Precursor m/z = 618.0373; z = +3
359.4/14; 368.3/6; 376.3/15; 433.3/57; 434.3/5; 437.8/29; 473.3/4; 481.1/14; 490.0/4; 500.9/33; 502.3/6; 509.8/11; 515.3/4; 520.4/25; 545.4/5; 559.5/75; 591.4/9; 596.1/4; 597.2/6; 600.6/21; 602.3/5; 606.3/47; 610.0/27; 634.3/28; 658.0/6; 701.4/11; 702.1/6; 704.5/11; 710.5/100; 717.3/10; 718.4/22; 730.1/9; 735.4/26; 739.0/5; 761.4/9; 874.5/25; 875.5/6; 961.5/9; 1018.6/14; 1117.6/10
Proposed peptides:
#1 [TMT6plex]-TFIIGISGVTNSGK[TMT6plex] | 99%
Mods: a TMT 6/10/11-plex tag on the N-terminus and a TMT 6/10/11-plex tag on K14 | Theoretical neutral mass: 1851.0871 Da | Cleavages seen: 10 of 13 | From protein: Nicotinamide riboside kinase 1 (NMRK1, Q9NWW6) | Species: Homo sapiens
Peak labels: 368.3 = y5++; 376.3 = y1+; 433.3 = y2+; 434.3 = y2+ isotope; 490.0 = y8++; 500.9 = b8-H2O++; 502.3 = y3-H2O+; 509.8 = b8++; 520.4 = y3+; 559.5 = b9++; 591.4 = b3+; 610.0 = b10++; 634.3 = y4+; 658.0 = b11-H2O++; 701.4 = b12-H2O++; 704.5 = b4+; 710.5 = b12++; 717.3 = y5-H2O+; 718.4 = y5-NH3+; 730.1 = b13-H2O++; 735.4 = y5+; 739.0 = b13++; 761.4 = b5+ or y13++; 874.5 = b6+; 875.5 = b6+ isotope; 961.5 = b7+; 1018.6 = b8+; 1117.6 = b9+

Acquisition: The sample derives from Homo sapiens. Experimental condition: run type: fraction series; strain: Jurkat; material: cells; health: T-cell acute lymphoblastic leukemia cell line; time: 4 hours; tmt channels: vehicle (DMSO) x3, ALV1 1 µM, ALV2 1 µM; fraction: 6. Peptides were produced with trypsin as the protease. Note that the data were acquired on Orbitrap Fusion Lumos with CID fragmentation. Fragment tolerance: 0.5 m/z.